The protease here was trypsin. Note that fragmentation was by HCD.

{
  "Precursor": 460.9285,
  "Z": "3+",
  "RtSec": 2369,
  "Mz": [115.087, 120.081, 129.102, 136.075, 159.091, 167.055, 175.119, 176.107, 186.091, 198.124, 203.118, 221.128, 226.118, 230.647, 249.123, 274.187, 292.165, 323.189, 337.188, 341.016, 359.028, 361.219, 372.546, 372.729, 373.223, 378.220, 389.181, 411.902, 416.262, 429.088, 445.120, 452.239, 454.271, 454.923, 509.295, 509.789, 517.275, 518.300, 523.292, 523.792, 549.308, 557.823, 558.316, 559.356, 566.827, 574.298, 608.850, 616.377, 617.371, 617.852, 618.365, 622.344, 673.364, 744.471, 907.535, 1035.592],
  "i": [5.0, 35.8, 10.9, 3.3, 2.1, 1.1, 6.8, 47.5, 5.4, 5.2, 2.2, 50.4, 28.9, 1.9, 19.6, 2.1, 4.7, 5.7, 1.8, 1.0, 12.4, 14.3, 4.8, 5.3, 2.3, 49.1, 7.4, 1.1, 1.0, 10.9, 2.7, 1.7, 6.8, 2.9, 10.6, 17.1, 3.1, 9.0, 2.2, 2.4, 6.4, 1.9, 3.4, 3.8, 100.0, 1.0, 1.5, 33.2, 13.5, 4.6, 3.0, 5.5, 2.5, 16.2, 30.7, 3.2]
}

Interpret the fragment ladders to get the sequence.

A neutral mass of 1379.764 Da follows from the precursor at m/z 460.9285 with charge 3+.

The y ions, taken from the C-terminus, build up from water plus a proton (19.018):
y1 175.119: +156.101 = R
y2 274.187: +99.068 = V
y3 361.219: +87.032 = S
y5 559.356: +198.137 = perhaps V + V
y6 616.377: +57.021 = G
y7 744.471: +128.094 = K
y8 907.535: +163.064 = Y
y9 1035.592: +128.057 = Q
Subtracting the last y ion from MH+: 345.18 = residues not identified by this step

What the steps support is <345.18>QYKG<198.137>SVR; they leave the rest open.

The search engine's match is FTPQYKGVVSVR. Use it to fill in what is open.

- FTP: calculated 345.169, observed 345.18
- VV: calculated 198.137, observed 198.137
Its calculated mass is 1379.756 Da, and the precursor gives 1379.764.

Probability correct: 0.99
Fragment matches:
120.08: immonium F
136.08: immonium Y
175.12: y1
198.12: internal PQ-28
221.13: a2
226.12: internal PQ
230.65: y4(2+)
249.12: b2
274.19: y2
292.17: internal YK
361.22: y3
378.22: y10(3+)
389.18: internal PQY
411.90: y11(3+)
452.24: b8-18(2+)
454.27: y8(2+)
454.92: precursor-18(3+)
509.30: y9-18(2+)
509.79: y9-17(2+)
517.28: internal PQYK
518.30: y9(2+)
557.82: y10-18(2+)
558.32: y10-17(2+)
559.36: y5
566.83: y10(2+)
574.30: internal PQYKG
616.38: y6
673.36: internal PQYKGV
744.47: y7
907.54: y8
1035.59: y9